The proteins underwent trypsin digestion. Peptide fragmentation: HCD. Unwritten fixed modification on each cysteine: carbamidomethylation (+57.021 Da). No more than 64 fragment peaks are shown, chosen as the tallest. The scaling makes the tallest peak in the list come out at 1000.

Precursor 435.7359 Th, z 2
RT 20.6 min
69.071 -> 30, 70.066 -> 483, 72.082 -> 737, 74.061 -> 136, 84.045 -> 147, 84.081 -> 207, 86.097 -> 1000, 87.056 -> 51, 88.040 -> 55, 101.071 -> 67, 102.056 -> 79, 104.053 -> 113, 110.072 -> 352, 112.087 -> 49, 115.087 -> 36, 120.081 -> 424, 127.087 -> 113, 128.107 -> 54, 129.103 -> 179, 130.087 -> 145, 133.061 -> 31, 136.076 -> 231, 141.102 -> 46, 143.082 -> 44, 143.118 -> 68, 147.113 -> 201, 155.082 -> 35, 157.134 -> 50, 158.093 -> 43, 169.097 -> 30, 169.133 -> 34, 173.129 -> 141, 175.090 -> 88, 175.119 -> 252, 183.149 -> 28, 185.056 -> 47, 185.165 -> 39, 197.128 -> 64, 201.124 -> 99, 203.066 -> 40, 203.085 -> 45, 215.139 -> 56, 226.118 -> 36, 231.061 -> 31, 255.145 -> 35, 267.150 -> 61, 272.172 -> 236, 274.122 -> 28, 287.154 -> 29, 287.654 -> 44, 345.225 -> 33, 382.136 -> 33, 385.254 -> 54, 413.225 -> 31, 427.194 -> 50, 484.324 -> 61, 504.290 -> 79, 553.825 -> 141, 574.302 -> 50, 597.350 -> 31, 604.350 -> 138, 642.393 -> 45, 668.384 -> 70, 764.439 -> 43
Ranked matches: not identified